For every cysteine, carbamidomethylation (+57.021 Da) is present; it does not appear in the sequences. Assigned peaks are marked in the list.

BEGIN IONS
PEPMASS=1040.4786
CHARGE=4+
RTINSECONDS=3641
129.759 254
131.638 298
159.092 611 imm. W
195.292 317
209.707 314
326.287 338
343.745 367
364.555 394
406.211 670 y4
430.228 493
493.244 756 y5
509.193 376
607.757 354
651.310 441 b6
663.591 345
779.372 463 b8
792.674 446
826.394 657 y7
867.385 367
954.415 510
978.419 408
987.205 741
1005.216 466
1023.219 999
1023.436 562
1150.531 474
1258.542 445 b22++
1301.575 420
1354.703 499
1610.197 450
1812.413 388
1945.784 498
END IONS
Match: IGEVHDGAATM(ox)DWM(ox)EQEQERGITITSAATTAFWSGMAK (60%)
Neutral mass: 4157.885 Da

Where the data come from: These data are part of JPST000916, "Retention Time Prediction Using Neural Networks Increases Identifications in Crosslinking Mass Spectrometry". Sample: Escherichia coli. Recorded for this sample: material: Fanconi anaemia monoubiquitin ligase complex; extract: SCX fractionation; fraction: SCX 25 to 28. Protease: trypsin. The instrument in this experiment was Q Exactive.